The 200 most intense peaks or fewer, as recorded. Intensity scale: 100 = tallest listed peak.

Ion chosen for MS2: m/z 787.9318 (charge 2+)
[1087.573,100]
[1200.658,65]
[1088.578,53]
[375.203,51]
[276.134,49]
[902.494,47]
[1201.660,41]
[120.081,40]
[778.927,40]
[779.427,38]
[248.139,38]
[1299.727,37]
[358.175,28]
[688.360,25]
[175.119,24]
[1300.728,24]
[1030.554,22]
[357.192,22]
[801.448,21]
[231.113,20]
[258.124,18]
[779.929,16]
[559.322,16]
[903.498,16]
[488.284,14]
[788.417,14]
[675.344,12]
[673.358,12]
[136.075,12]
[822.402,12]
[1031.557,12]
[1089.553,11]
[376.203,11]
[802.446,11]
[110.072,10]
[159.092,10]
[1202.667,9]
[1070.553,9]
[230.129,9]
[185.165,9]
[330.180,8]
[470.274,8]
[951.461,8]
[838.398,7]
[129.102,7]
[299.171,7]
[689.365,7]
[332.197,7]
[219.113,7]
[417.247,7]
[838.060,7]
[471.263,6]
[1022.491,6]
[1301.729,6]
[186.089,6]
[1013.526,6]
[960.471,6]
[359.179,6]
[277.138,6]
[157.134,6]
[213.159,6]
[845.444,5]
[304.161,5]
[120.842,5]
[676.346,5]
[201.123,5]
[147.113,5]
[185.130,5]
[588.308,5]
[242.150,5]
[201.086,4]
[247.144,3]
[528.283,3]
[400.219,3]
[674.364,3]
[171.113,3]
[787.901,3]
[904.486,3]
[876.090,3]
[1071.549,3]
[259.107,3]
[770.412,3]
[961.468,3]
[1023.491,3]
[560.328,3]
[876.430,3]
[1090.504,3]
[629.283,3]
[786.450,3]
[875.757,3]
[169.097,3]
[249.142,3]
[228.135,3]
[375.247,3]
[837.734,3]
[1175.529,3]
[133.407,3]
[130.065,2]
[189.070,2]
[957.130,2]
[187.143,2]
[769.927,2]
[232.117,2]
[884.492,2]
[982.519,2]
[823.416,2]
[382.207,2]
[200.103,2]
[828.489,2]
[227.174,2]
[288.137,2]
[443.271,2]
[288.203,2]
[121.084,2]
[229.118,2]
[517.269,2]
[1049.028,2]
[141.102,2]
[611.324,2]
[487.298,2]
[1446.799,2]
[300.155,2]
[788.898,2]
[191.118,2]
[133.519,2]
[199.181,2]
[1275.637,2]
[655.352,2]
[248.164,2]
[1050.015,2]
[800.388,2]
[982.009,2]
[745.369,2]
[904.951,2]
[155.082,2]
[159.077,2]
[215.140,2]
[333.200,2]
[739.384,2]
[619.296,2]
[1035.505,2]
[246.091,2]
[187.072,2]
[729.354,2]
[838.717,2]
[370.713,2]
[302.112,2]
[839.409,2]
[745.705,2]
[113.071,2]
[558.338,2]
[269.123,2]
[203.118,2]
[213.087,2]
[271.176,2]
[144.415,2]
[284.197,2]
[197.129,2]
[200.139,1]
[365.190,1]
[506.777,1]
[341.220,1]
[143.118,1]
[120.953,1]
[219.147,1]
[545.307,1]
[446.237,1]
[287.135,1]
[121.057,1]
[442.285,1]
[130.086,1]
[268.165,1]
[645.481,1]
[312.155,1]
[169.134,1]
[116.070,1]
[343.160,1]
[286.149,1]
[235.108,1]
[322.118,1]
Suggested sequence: QFVLGQTIEAALER, probability 99%
Modified residues: none
Chemical formula: C70H115N19O22
Calculated monoisotopic mass: 1573.8464 Da
Error: +1.7 ppm
Explained intensity: 73%
Backbone bonds with an ion: 13 of 13
Protein: Bifunctional protein PutA (Pden_0943, A1B0L0)
Measured neutral mass: 1573.849 Da
Order not shown by the fragments: none
Interpreted peaks: 120.08 = Imm-F | 143.12 = internal LG-CO | 157.13 = internal AL-CO | 171.11 = internal LG | 175.12 = y1+ | 185.13 = internal AL | 185.17 = internal VL-CO | 186.09 = internal GQ | 187.14 = internal TI-CO | 197.13 = internal TI-H2O | 201.09 = internal EA | 213.16 = internal VL | 215.14 = internal TI | 219.15 = internal FV-CO | 247.14 = internal FV | 248.14 = a2+ | 249.14 = a2+ 13C | 258.12 = b2-H2O+ | 259.11 = b2-NH3+ | 276.13 = b2+ | 277.14 = b2+ 13C | 286.15 = y2-H2O+ | 287.14 = y2-NH3+ | 299.17 = internal LGQ | 304.16 = y2+ | 357.19 = b3-H2O+ | 358.18 = b3-NH3+ | 359.18 = b3-NH3+ 13C | 375.20 = b3+ | 376.20 = b3+ 13C | 400.22 = y3-NH3+ | 417.25 = y3+ | 470.27 = b4-H2O+ | 471.26 = b4-NH3+ | 488.28 = b4+ | 506.78 = y9-H2O++ | 528.28 = b5-NH3+ | 545.31 = b5+ | 559.32 = y5+ | 560.33 = y5+ 13C | 655.35 = b6-H2O+ | 673.36 = b6+ | 674.36 = b6+ 13C | 688.36 = y6+ | 689.37 = y6+ 13C | 778.93 = precursor-H2O++ | 779.43 = precursor-H2O++ 13C | 779.93 = precursor-H2O++ 13C2 | 801.45 = y7+ | 802.45 = y7+ 13C | 884.49 = y8-H2O+ | 902.49 = y8+ | 903.50 = y8+ 13C | 1013.53 = y9-NH3+ | 1030.55 = y9+ | 1031.56 = y9+ 13C | 1070.55 = b10-NH3+ | 1071.55 = b10-NH3+ 13C | 1087.57 = b10+ | 1088.58 = b10+ 13C | 1200.66 = y11+ | 1201.66 = y11+ 13C | 1202.67 = y11+ 13C2 | 1299.73 = y12+ | 1300.73 = y12+ 13C | 1301.73 = y12+ 13C2 | 1446.80 = y13+

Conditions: Organism: Paracoccus denitrificans SD1. The sample: material: cells. Proteolytic enzyme: trypsin. How were the spectra acquired? On Orbitrap Exploris 480, using HCD.